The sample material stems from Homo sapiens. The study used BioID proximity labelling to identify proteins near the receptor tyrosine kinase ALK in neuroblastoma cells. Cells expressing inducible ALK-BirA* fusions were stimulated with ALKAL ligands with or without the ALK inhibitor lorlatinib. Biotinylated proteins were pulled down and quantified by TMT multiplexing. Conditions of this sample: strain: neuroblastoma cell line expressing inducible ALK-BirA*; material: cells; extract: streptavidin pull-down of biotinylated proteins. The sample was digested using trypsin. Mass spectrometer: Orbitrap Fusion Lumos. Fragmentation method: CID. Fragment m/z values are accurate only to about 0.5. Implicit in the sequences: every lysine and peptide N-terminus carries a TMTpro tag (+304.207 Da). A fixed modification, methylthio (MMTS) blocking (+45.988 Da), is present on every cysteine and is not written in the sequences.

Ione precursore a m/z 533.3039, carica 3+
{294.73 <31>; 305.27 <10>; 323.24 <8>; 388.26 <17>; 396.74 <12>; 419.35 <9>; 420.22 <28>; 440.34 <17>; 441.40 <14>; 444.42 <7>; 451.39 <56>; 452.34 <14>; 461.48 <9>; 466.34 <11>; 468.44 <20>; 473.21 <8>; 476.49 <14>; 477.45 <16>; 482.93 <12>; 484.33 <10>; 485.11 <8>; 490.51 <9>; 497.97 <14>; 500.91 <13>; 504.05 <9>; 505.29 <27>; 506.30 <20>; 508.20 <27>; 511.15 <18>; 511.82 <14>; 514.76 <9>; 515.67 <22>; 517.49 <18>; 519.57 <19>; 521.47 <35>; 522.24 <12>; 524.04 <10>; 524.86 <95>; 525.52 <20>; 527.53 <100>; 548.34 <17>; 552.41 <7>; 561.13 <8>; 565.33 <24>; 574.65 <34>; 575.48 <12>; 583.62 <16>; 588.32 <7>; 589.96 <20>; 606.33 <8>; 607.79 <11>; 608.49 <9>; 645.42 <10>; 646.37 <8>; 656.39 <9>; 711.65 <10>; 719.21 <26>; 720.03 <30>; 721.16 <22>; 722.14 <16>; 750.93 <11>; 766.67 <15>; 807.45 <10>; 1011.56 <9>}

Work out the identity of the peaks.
{"prec-H2O+++": 527.53, "y1": 451.39, "b7++": 574.65, "y2++": 294.73, "b1": 420.22, "y7++": 589.96, "y5++": 440.34, "b5++": 477.45, "y1 13C": 452.34, "y4++": 396.74, "y3": 645.42, "b2": 606.33}

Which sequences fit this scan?
DWISFGHK - 99%

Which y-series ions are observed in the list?
y1, y2, y3, y4, y5 and y7.

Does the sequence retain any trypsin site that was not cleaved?
None present.